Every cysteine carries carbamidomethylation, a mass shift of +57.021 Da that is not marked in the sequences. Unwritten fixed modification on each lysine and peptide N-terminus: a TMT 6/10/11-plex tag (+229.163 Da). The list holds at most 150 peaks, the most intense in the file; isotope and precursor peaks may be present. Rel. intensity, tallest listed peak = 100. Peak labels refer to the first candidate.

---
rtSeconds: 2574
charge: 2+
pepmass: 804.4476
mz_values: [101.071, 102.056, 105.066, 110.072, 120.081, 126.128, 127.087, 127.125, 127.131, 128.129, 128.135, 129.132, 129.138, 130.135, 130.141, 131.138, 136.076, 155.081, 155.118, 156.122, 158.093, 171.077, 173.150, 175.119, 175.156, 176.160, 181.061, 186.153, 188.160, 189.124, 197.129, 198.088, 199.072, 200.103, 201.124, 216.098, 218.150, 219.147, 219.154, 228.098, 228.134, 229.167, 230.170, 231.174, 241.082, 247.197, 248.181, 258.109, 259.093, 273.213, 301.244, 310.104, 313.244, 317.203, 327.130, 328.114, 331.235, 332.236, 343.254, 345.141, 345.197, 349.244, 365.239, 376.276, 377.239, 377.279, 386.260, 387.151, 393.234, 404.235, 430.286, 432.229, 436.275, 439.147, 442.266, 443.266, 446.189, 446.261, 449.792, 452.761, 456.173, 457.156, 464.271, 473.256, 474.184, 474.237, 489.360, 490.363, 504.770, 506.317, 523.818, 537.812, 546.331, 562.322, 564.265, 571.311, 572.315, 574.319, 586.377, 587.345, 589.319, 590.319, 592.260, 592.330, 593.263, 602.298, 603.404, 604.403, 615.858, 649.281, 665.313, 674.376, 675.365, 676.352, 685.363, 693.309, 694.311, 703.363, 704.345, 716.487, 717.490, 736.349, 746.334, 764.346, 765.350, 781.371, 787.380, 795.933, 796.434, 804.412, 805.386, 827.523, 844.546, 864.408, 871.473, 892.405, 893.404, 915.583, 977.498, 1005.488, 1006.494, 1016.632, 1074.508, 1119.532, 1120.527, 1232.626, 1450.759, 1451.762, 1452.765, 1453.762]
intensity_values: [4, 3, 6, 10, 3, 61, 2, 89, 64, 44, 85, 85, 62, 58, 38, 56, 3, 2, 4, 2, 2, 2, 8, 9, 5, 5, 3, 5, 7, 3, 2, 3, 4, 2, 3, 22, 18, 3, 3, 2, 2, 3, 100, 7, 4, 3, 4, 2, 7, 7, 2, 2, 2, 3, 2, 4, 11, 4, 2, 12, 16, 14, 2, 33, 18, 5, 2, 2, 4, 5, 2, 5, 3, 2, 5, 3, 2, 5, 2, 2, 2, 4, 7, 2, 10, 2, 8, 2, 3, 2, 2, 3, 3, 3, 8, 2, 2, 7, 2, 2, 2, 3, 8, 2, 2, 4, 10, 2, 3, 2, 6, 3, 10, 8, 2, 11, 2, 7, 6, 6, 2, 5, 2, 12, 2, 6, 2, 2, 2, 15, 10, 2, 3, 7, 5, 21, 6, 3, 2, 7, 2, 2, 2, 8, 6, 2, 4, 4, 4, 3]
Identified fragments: 376.276 [y1+ +K], 489.360 [y2+ +I], 603.404 [y3+ +N], 716.487 [y4+ +L], 844.546 [y5+ +Q], 915.583 [y6+ +A], 1016.632 [y7+ +T], 345.197 [b1+ +D], 432.229 [b2+ +S], 592.260 [b3+ +C], 693.309 [b4+ +T], 764.346 [b5+ +A], 892.405 [b6+ +Q], 1005.488 [b7+ +L], 1119.532 [b8+ +N], 1232.626 [b9+ +I], 586.377 [y3-NH3+], 827.523 [y5-NH3+], 746.334 [b5-H2O+], 317.203 [a1+], 404.235 [a2+], 564.265 [a3+], 665.313 [a4+], 736.349 [a5+], 864.408 [a6+], 977.498 [a7+], 795.933 [precursor-NH3++], 101.071 [Imm-Q], 230.170 [intact tag], 126.128 [reporter], 127.125 [reporter], 127.131 [reporter], 128.129 [reporter], 128.135 [reporter], 129.132 [reporter], 129.138 [reporter], 130.135 [reporter], 130.141 [reporter], 131.138 [reporter], 231.174 [intact tag M+1], 377.279 [y1+ M+1], 490.363 [y2+ M+1], 593.263 [b3+ M+1], 604.403 [y3+ M+1], 694.311 [b4+ M+1], 717.490 [y4+ M+1], 765.350 [b5+ M+1], 796.434 [precursor-NH3++ M+1], 893.404 [b6+ M+1], 1006.494 [b7+ M+1], 1120.527 [b8+ M+1]
Likeliest peptide: DSCTAQLNIK
Certainty: 99%
Other possibilities: -
Mods: only the fixed ones; Monoisotopic mass: 1606.8754 Da; Precursor mass error: +3.2 ppm; Backbone bonds with an ion: 9 of 9; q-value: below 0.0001; Protein: Titin (Ttn, A2ASS6); Neutral mass: 1606.881 Da

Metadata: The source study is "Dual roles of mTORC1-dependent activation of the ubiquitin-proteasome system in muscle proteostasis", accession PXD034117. Organism(s): Mus musculus. Experimental condition: material: skeletal muscle. The protease here was trypsin. Analysis was carried out on Q Exactive HF.